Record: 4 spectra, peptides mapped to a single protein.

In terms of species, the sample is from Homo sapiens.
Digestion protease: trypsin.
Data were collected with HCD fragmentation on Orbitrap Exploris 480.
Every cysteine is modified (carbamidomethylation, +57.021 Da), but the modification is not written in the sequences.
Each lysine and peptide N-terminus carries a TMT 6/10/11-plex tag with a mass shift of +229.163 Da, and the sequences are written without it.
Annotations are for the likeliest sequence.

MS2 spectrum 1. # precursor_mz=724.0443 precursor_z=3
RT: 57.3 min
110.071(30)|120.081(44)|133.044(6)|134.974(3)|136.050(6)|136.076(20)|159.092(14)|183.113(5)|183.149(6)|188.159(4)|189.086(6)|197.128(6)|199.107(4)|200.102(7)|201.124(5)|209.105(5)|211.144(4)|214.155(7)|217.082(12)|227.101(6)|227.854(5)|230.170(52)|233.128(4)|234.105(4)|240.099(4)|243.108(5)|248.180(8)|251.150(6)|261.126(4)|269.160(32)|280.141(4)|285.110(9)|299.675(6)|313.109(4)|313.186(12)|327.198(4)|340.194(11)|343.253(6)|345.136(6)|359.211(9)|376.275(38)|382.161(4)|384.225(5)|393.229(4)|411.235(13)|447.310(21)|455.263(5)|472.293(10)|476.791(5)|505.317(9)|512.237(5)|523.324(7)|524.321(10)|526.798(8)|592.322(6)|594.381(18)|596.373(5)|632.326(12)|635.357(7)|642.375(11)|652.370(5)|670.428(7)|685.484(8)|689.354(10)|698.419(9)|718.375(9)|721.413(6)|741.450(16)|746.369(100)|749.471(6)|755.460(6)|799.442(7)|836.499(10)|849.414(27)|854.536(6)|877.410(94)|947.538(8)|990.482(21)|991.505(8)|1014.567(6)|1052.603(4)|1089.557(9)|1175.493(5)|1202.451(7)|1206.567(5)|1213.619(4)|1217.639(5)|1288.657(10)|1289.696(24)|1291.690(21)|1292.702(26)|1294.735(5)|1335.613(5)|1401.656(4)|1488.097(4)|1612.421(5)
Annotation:
y2	269.160
y3	340.194
y4	411.235
y5	524.321
y6	652.370
y8	836.499
b1	359.211
b2	472.293
b3	632.326
b4	689.354
b5	746.369
b6	877.410
b7	990.482
b9	1206.567
y2-H2O	251.150
y6-NH3	635.357
y9-NH3	947.538
a6	849.414
prec-NH3+++	718.375
int(AAH)	280.141
int(QIA)	313.186
int(AQLA)	384.225
H immonium	110.071
C(cam) immonium	133.044
cleaved tag	230.170
Likeliest peptide: ELCGGMISEQIAQLAAHL
ID confidence: 99%

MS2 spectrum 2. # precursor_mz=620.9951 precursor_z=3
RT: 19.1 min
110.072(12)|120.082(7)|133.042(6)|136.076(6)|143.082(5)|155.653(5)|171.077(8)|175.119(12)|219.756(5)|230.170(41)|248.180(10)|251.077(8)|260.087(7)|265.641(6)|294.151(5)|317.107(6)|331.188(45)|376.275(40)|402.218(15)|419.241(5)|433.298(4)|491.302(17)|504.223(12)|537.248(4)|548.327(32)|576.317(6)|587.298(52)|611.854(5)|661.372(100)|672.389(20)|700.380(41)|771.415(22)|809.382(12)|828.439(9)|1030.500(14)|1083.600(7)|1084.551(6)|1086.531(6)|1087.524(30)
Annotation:
y1	376.275
y2	491.302
y3	548.327
y4	661.372
y4++	331.188
b2	402.218
b4	587.298
b5	700.380
b6	771.415
b7	828.439
b9	1030.500
b10	1087.524
a5	672.389
int(P[+15.9949]G-CO)	143.082
int(P[+15.9949]G)	171.077
int(GSD)	260.087
int(GSDG)	317.107
cleaved tag	230.170
Likeliest peptide: GDQGIAGSDGLP[+15.9949]GDK
ID confidence: 90%

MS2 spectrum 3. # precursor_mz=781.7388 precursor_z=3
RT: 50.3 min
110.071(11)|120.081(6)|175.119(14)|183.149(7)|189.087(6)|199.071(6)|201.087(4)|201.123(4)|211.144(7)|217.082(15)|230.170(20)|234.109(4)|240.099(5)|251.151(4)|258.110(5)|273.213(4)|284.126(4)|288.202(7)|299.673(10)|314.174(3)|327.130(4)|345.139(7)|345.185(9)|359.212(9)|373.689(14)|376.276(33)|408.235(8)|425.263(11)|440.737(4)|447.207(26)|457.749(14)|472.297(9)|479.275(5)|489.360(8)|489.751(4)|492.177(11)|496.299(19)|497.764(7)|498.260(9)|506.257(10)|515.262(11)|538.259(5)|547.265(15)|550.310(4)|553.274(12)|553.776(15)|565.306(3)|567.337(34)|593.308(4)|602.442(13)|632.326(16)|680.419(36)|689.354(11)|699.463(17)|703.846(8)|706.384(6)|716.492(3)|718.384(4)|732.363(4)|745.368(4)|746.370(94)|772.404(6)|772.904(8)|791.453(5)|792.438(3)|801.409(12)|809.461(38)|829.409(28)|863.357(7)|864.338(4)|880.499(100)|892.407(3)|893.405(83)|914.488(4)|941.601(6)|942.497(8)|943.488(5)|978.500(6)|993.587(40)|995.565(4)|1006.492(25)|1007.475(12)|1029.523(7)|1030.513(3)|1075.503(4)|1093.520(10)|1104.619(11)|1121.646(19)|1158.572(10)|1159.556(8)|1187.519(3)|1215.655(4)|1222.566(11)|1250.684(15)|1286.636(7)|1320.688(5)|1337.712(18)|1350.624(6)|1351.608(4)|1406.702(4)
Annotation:
y1	175.119
y2	288.202
y3	425.263
y4	496.299
y5	567.337
y6	680.419
y7	809.461
y8	880.499
y9	993.587
y10	1121.646
y11	1250.684
y12	1337.712
b1	359.212
b2	472.297
b3	632.326
b4	689.354
b5	746.370
b6	893.405
b7	1006.492
b8	1093.520
b9	1222.566
b10	1350.624
y3-NH3	408.235
y4-NH3	479.275
y5-NH3	550.310
y7-NH3	792.438
y10-NH3	1104.619
y12-NH3	1320.688
b6-CH4SO	829.409
b7-CH4SO	942.497
b8-CH4SO	1029.523
b8-H2O	1075.503
b9-CH4SO	1158.572
a7	978.500
int(SE-CO)	189.087
int(SE-H2O)	199.071
int(AQ[+0.9840])	201.087
int(IS)	201.123
int(SE)	217.082
int(EQ-H2O)	240.099
int(HL)	251.151
int(EQ)	258.110
int(IAQ[+0.9840])	314.174
int(SEQ-H2O)	327.130
int(SEQ)	345.139
H immonium	110.071
cleaved tag	230.170
Likeliest peptide: ELCGGM[+15.9949]ISEQIAQ[+0.9840]LAAHLR
ID confidence: 99%

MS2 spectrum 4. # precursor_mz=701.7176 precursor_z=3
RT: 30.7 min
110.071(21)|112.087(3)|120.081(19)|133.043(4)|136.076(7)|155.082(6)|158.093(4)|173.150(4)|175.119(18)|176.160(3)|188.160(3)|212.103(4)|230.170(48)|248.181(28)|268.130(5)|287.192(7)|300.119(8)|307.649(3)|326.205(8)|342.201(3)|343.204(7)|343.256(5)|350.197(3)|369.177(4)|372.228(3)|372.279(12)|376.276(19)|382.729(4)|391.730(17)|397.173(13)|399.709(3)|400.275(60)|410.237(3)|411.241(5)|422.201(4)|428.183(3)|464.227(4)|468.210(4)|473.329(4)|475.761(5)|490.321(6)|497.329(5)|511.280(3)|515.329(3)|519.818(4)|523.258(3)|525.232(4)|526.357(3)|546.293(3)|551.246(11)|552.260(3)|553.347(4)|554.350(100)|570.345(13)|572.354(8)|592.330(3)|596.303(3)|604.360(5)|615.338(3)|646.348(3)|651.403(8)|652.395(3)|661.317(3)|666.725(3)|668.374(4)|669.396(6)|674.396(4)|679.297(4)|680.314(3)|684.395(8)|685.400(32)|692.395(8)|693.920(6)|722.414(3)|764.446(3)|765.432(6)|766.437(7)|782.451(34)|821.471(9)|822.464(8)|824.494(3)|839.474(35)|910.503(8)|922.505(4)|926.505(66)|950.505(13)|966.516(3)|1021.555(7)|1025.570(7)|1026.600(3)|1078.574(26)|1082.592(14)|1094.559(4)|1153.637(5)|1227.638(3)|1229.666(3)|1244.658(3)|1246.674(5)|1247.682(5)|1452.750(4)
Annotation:
y1	175.119
y5	515.329
y6	572.354
y7	685.400
y7++	343.204
y8	782.451
y8++	391.730
y9	839.474
y10	926.505
y11	1025.570
y12	1082.592
y13	1153.637
y16	1452.750
b1	287.192
b2	400.275
b3	497.329
b4	554.350
b5	651.403
b6	764.446
b7	821.471
b8	950.505
b9	1021.555
b10	1078.574
y1-NH3	158.093
y7-NH3	668.374
y8-NH3	765.432
b12-H2O	1246.674
a2	372.279
a4	526.357
int(PG)	155.082
int(GPP[+15.9949])	268.130
int(P[+15.9949]GE)	300.119
int(PP[+15.9949]GE)	397.173
int(PGPP[+15.9949]G)	422.201
int(PP[+15.9949]GEA)	468.210
int(PP[+15.9949]GEAG)	525.232
int(PGPP[+15.9949]GE)	551.246
R-NH3 immonium	112.087
cleaved tag	230.170
b12-H2O isotope	1247.682
Likeliest peptide: GLPGPP[+15.9949]GEAGVSGPP[+15.9949]GGIGLR
ID confidence: 90%

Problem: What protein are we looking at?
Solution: Collagen alpha-3(IX) chain (COL9A3, Q14050).

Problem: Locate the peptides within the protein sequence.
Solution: GLPGPPGEAGVSGPPGGIGLR (118-138), GDQGIAGSDGLPGDK (439-453), ELCGGMISEQIAQLAAHL (527-544), ELCGGMISEQIAQLAAHLR (527-545).

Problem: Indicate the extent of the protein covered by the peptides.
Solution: 55 of the 684 residues, or 8%.